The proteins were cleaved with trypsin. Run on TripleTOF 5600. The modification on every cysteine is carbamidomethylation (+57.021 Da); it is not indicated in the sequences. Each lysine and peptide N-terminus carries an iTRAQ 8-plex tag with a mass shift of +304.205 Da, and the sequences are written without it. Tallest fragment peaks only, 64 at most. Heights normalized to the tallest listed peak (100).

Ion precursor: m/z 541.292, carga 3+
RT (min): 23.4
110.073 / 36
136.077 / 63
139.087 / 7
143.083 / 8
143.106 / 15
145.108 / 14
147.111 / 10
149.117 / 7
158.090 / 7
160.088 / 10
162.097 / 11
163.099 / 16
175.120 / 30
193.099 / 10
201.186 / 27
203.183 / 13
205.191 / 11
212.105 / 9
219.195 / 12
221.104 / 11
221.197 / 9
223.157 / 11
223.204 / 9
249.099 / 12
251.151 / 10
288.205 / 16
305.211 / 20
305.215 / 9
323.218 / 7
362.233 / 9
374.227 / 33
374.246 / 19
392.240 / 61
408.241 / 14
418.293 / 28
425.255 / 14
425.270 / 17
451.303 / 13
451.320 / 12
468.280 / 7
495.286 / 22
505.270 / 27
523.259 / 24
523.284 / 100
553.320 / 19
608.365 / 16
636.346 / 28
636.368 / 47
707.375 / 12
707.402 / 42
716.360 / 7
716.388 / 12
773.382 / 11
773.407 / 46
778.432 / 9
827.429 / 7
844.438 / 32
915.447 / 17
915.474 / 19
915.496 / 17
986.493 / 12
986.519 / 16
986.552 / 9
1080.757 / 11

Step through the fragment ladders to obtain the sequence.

Precursor m/z 541.292, charge 3+, neutral mass 1620.854 Da.

With water plus a proton (19.018) as the starting point, the y ladder from the C-terminus reads:
y1 175.120: +156.102 = R
y2 288.205: +113.085 = L/I
y3 425.255: +137.050 = H
y4 553.320: +128.065 = Q
y5 716.388: +163.068 = Y
y6 773.407: +57.019 = G
y7 844.438: +71.031 = A
y8 915.474: +71.036 = A
y9 986.519: +71.045 = A
Subtract the last y ion from the whole peptide (MH+): 635.34 = a stretch that the mass alone does not identify

From the N-terminus, the b series, with one proton (1.007) as its origin:
b1 392.240: +391.233 = S with the terminal +304.21
b2 523.284: +131.044 = M
b3 636.368: +113.084 = L/I
b4 707.402: +71.034 = A
b5 778.432: +71.030 = A

The matched sequence, SMIAAAGYQHIR, has a theoretical mass of 1620.871 Da. The ladders do not distinguish L from I.

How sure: high
Assigned peaks:
110.073: H immonium
136.077: Y immonium
143.083: int(AA)
158.090: y1-NH3
175.120: y1
223.157: int(HI-CO)
251.151: int(HI)
288.205: y2
305.211: whole tag
392.240: b1
408.241: y3-NH3
425.255: y3
495.286: a2
505.270: b2-H2O
523.284: b2
553.320: y4
608.365: a3
636.368: b3
707.402: b4
716.388: y5
773.407: y6
778.432: b5
827.429: y7-NH3
844.438: y7
915.474: y8
986.519: y9